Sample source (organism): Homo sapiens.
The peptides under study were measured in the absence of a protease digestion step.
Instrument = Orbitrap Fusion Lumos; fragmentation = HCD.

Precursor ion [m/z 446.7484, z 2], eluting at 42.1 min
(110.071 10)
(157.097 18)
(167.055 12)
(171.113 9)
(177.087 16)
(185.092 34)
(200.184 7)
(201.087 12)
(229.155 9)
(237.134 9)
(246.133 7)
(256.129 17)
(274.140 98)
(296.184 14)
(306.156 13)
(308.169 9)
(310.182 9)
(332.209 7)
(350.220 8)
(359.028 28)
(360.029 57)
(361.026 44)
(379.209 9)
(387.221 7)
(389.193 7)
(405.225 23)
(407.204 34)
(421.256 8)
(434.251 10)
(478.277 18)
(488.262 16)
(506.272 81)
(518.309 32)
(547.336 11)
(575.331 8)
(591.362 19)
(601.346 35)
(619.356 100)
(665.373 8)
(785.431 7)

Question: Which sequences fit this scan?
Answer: {"TPAHVLPSA": "99%"}

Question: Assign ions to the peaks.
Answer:
  619.356 b6+
  274.140 y3+
  506.272 b5+
  601.346 b6-H2O+
  185.092 int(PS)
  407.204 b4+
  518.309 int(PAHVL)
  405.225 int(PAHV)
  591.362 a6+
  157.097 int(PS-CO)
  478.277 a5+
  256.129 y3-H2O+
  488.262 b5-H2O+
  177.087 y2+
  306.156 int(PAH)
  110.071 immonium H
  171.113 a2+
  379.209 a4+
  310.182 b6++
  237.134 int(HV)
  308.169 int(AHV)
  421.256 int(AHVL)
  350.220 int(HVL)
  785.431 b8-H2O+
  389.193 b4-H2O+
  387.221 y4+

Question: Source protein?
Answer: WD repeat-containing protein 75 (WDR75, Q8IWA0), residues 736 to 744.

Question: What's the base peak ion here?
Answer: Assignment for m/z 619.356: b6+, i.e. the first 6 residues (TPAHVL), charge 1+.